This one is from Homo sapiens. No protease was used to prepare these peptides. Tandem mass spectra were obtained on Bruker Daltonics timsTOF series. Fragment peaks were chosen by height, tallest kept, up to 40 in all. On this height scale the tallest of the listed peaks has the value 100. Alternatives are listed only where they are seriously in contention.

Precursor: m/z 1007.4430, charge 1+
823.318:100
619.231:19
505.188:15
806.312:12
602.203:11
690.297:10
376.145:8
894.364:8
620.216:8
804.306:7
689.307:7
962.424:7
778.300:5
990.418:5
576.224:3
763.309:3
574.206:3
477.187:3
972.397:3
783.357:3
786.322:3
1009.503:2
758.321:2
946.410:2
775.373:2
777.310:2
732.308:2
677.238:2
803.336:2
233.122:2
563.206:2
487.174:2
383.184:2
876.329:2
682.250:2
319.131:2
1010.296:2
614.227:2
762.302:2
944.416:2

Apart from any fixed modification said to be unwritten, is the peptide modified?
No, there is none to report.

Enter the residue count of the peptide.
Peptide length = 8 residues.

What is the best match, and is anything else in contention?
  LAPYDENW [secure]

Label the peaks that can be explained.
y6	823.318
int PYDEN	619.231
int PYDE	505.188
y6-NH3	806.312
int PYD	376.145
y7	894.364
b6	689.307
precursor-NH3	990.418
b7-NH3	786.322
b7	803.336
y4	563.206
y7-H2O	876.329
y2	319.131

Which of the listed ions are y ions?
y2, y4, y6 and y7.

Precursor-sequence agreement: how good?
With a calculated m/z of 1007.4469, the error comes to -3.9 ppm.